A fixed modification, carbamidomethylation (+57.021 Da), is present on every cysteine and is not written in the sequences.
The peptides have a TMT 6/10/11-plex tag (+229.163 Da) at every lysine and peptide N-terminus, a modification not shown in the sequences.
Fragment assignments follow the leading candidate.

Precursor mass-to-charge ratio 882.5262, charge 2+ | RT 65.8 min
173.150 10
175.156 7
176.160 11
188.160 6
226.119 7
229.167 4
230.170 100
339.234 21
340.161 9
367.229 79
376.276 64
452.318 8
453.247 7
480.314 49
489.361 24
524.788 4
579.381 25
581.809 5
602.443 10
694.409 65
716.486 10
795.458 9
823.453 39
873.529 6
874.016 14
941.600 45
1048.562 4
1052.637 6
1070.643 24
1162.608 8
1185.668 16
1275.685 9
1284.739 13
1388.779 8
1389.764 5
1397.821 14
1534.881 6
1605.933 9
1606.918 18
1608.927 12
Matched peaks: 376.276 (y1 +K), 489.361 (y2 +I), 602.443 (y3 +L), 716.486 (y4 +N), 941.600 (y6 +PQ), 1070.643 (y7 +E), 1185.668 (y8 +D), 1284.739 (y9 +V), 1397.821 (y10 +L), 367.229 (b1 +H), 480.314 (b2 +L), 579.381 (b3 +V), 694.409 (b4 +D), 823.453 (b5 +E), 1048.562 (b7 +PQ), 524.788 (b7²⁺), 1162.608 (b8 +N), 581.809 (b8²⁺), 1275.685 (b9 +L), 1388.779 (b10 +I), 1052.637 (y7-H2O), 339.234 (a1), 452.318 (a2), 795.458 (a5), 874.016 (precursor-NH3²⁺), 226.119 (internal PQ), 340.161 (internal PQN), 453.247 (internal PQNL), 230.170 (tag ion)
Peptide call: HLVDEPQNLIK - 99%
Mods: only the fixed ones | Formula: C74[13C]8H136N18[15N]2O22 | Calculated mass: 1763.0347 Da | Backbone bonds with an ion: 9 of 10 | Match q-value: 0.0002 | Taxon: Bos taurus | Residues the ladder does not order: P6-Q7

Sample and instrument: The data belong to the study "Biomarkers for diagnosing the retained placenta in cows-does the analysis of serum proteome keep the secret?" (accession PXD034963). In terms of species, the sample is from Bos taurus. The study asked whether the serum proteome of dairy cows reveals biomarkers of retained placenta. Serum collected 12-24 h after calving from 9 cows with retained placenta and 6 with physiologic puerperium was compared by TMT-labelled LC-MS/MS, with each run holding five samples plus a pooled internal standard. The protein sample was treated with trypsin for digestion. MS/MS acquired on Q Exactive.